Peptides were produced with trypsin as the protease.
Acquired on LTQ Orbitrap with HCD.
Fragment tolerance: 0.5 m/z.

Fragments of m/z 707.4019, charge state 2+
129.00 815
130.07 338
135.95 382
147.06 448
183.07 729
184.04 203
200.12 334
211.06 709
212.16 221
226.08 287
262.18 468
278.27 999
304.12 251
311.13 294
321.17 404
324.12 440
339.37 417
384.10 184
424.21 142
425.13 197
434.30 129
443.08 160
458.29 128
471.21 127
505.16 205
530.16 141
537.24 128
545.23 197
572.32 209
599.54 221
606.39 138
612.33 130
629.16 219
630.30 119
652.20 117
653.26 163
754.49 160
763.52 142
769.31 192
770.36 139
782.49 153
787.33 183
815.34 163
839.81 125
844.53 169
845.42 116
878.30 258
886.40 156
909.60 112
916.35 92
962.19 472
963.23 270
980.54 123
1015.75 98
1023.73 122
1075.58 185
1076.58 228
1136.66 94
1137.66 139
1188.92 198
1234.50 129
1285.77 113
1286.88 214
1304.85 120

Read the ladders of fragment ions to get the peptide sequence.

The 2+ precursor at m/z 707.4019 corresponds to a neutral mass of 1412.789 Da.

y series from the C-terminal end, starting value H2O + H+ (19.018):
y1 147.06: +128.04 = K/Q
y2 278.27: +131.21 = M
y4 505.16: +226.89 = possibly A + R, or K/Q + V, or L/I + N
y5 652.20: +147.04 = F
y6 815.34: +163.14 = Y
y7 962.19: +146.85 = F
y8 1075.58: +113.39 = L/I
y10 1285.77: +210.19 = possibly L/I + P
Delta (MH+ - last y): 128.03 = K/Q

b ladder, starting at 1.007 for a proton, read from the N-terminus:
b2 226.08: +225.07 = possibly K/Q + P
b3 339.37: +113.29 = L/I
b5 599.54: +260.17 = possibly E + M, or F + L/I, or L/I + M(+15.99), or P + Y
b7 909.60: +310.06 = possibly F + Y, or M(+15.99) + Y
b9 1136.66: +227.06 = possibly A + R, or K/Q + V, or L/I + N
How far from the last b ion to MH+ minus water? 259.13 = possibly C(+57.02) + V, or K/Q + M

From b 226.08, y 1285.77 and the neutral mass: 97.05 = P

That gives (K/Q)PLLFYF{227.06}M(K/Q); these steps do not settle the rest. Any L could be I.

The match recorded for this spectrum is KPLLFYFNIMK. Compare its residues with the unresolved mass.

Gap 227.06 -> NI (227.127)
Its calculated mass is 1412.789 Da, and the precursor gives 1412.789.

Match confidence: very high
Peaks accounted for: 129.00 y1-18 | 135.95 immonium Y | 147.06 y1 | 226.08 b2 | 278.27 y2 | 311.13 a3 | 321.17 b3-18 | 339.37 b3 | 424.21 a4 | 434.30 b4-18 | 505.16 y4 | 599.54 b5 | 652.20 y5 | 815.34 y6 | 909.60 b7 | 962.19 y7 | 963.23 y7 iso1 | 1075.58 y8 | 1136.66 b9 | 1285.77 y10